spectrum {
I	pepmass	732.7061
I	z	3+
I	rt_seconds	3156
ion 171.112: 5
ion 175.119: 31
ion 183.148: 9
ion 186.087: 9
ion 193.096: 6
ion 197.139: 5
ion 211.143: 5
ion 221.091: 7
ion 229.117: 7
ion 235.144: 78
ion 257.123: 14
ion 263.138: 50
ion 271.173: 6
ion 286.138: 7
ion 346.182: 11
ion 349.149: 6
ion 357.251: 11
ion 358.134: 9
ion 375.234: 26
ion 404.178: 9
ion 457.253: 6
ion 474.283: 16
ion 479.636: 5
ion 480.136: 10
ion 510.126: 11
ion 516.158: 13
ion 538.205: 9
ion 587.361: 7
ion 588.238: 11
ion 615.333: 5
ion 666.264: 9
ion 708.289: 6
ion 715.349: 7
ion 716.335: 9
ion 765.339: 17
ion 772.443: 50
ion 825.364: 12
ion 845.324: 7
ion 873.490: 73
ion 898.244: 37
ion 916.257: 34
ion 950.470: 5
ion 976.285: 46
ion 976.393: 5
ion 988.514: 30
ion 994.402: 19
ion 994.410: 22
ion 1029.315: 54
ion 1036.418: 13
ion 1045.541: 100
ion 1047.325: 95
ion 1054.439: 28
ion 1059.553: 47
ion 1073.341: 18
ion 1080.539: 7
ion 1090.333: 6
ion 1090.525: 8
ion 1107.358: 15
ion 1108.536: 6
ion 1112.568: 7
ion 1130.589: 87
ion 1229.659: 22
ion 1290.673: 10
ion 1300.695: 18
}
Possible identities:
- VYVEGYGQAVAADTGGAIKGNR | 99%
Formula: C95H150N28O32 | Monoisotopic mass: 2195.0971 Da | Explained intensity: 43% | Backbone bonds with an ion: 11 of 21 | Order not shown by the fragments: V1-Y2, V3-Q8, G15-A17, I18-K19, G20-N21
Ion assignments:
171.112	int. AV
175.119	y1
186.087	int. GQ
193.096	int. GY-CO
221.091	int. GY
229.117	int. VE
235.144	a2
257.123	int. GQA
263.138	b2
286.138	int. VEG
346.182	y3
349.149	int. YGQ
457.253	y4-NH3
587.361	y5
615.333	y13++
772.443	y8
873.490	y9
988.514	y10
1059.553	y11
1130.589	y12
1229.659	y13
1300.695	y14

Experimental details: Taxon: Priestia megaterium NBRC 15308 = ATCC 14581. Conditions of this sample: strain: NBRC 15308 (ATCC 14581). Enzyme used for proteolysis: trypsin. Instrument used: Q Exactive.